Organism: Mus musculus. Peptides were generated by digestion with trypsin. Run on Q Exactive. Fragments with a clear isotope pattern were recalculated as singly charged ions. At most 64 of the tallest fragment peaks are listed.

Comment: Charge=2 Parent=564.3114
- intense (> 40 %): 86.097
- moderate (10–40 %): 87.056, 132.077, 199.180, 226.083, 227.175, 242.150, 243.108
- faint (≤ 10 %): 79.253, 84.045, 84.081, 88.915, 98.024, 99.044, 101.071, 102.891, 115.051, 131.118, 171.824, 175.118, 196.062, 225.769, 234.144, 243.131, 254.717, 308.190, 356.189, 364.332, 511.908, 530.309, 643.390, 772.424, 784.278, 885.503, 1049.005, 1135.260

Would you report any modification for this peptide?
None.

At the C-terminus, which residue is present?
Arginine (R)

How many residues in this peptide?
Length: 9 residues.

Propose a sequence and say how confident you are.
1. NQLEIQNLR | near certain

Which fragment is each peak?
y(1) (175.12) | y(4) (530.31) | y(5) (643.39) | y(6) (772.42) | y(7) (885.50) | b(2) (243.11) | b(3) (356.19) | b(2)-NH3 (226.08) | a(1) (87.06) | int. QL (242.15) | int. LE (243.13) | imm(E-H2O) (84.05) | imm(L/I) (86.10) | imm(Q) (101.07)

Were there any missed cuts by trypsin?
No missed cleavages.

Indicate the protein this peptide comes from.
Pyruvate dehydrogenase phosphatase regulatory subunit, mitochondrial (Pdpr, Q7TSQ8), residues 317 to 325.